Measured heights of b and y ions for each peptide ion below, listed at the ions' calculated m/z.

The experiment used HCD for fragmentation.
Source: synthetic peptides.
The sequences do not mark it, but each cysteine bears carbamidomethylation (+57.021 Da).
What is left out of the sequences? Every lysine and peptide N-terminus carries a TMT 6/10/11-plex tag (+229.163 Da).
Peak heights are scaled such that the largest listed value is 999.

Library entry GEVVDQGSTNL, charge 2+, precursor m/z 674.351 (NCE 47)
[132.102 30] y1+
[246.145 40] y2+
[287.192 90] b1+
[416.234 839] b2+
[515.303 999] b3+
[614.371 390] b4+
[729.398 579] b5+
[857.457 50] b6+
[914.478 50] b7+

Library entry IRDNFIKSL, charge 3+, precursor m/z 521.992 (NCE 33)
[132.102 100] y1+
[219.134 260] y2+
[250.181 70] b2++
[307.695 779] b3++
[343.254 60] b1+
[364.716 280] b4++
[438.250 190] b5++
[494.793 300] b6++
[576.392 999] y3+
[614.382 60] b3+
[673.421 130] b7++
[689.476 370] y4+
[836.544 90] y5+
[875.494 60] b5+
[950.587 250] y6+

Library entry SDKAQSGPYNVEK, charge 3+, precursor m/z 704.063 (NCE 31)
[317.202 60] b1+
[376.276 390] y1+
[395.247 60] b3++
[430.766 80] b4++
[432.229 230] b2+
[489.777 140] y6++
[494.795 400] b5++
[505.318 549] y2+
[538.311 320] b6++
[566.822 549] b7++
[604.387 240] y3+
[615.348 110] b8++
[696.880 410] b9++
[718.430 350] y4+
[753.901 509] b10++
[803.435 370] b11++
[839.980 420] y11++
[867.957 300] b12++
[881.493 80] y5+
[897.494 50] y12++
[978.546 999] y6+
[988.583 100] b5+
[1035.567 190] y7+
[1122.599 170] y8+
[1132.636 130] b7+
[1321.695 70] y10+

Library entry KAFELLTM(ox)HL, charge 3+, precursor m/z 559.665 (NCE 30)
[132.102 20] y1+
[269.161 569] y2+
[294.218 50] b1++
[329.736 50] b2++
[403.270 60] b3++
[416.196 50] y3+
[467.792 230] b4++
[517.244 50] y4+
[524.334 500] b5++
[580.876 669] b6++
[630.328 20] y5+
[631.400 999] b7++
[704.917 739] b8++
[743.412 30] y6+
[773.447 50] b9++
[934.576 20] b4+
[1047.660 30] b5+
[1160.744 30] b6+
[1261.792 10] b7+

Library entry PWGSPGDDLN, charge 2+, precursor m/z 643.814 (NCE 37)
[133.061 559] y1+
[246.145 80] y2+
[513.302 200] b2+
[570.324 270] b3+
[630.273 70] y6+
[657.356 939] b4+
[811.430 70] b6+
[926.457 160] b7+
[1041.484 999] b8+
[1154.568 50] b9+

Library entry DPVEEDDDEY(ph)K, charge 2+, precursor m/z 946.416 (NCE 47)
[345.197 999] b1+
[376.276 180] y1+
[442.250 170] b2+
[541.318 110] b3+
[619.305 60] y2+
[670.361 80] b4+
[748.348 30] y3+
[799.404 20] b5+
[863.375 40] y4+
[914.430 20] b6+
[978.402 20] y5+
[1029.457 20] b7+
[1144.484 20] b8+

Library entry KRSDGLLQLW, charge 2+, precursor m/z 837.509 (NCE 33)
[205.097 80] y1+
[318.181 70] y2+
[446.240 10] y3+
[501.808 40] b5++
[558.351 80] b6++
[587.428 20] b1+
[614.893 190] b7++
[678.922 999] b8++
[729.429 20] y6+
[735.464 490] b9++
[743.529 10] b2+
[945.588 110] b4+
[1115.694 20] b6+
[1228.778 40] b7+
[1356.836 40] b8+

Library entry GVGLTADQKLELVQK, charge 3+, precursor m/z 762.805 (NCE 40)
[287.192 440] b1+
[376.276 719] y1+
[386.260 410] b2+
[443.282 300] b3+
[504.334 619] y2+
[556.366 260] b4+
[603.403 370] y3+
[657.413 260] b5+
[658.439 120] y7++
[664.901 400] b9++
[716.487 270] y4+
[721.443 80] b10++
[722.469 460] y8++
[728.450 200] b6+
[779.982 120] y9++
[785.964 490] b11++
[842.506 260] b12++
[843.477 999] b7+
[845.529 320] y5+
[892.040 190] b13++
[951.077 110] y13++
[956.069 80] b14++
[958.613 300] y6+
[971.536 110] b8+

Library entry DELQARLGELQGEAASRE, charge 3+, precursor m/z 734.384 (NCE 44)
[148.060 90] y1+
[304.162 100] y2+
[345.197 689] b1+
[391.194 110] y3+
[462.231 100] y4+
[471.764 130] b6++
[474.240 999] b2+
[528.306 10] b7++
[533.268 370] y5+
[556.817 60] b8++
[587.324 539] b3+
[621.338 450] b9++
[662.310 40] y6+
[677.880 90] b10++
[708.365 10] y13++
[715.382 430] b4+
[719.332 190] y7+
[741.909 110] b11++
[743.884 20] y14++
[770.420 120] b12++
[786.419 170] b5+
[834.941 170] b13++
[847.390 100] y8+
[864.455 70] y16++
[870.460 50] b14++
[905.978 20] b15++
[928.977 40] y17++
[949.495 20] b16++
[960.474 110] y9+
[1089.517 10] y10+
[1146.539 90] y11+
[1241.669 20] b9+
[1259.623 60] y12+
[1354.753 10] b10+

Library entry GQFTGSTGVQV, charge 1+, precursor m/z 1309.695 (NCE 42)
[287.192 659] b1+
[415.250 999] b2+
[562.319 380] b3+
[663.366 270] b4+
[720.388 240] b5+
[807.420 190] b6+
[908.468 70] b7+
[965.489 90] b8+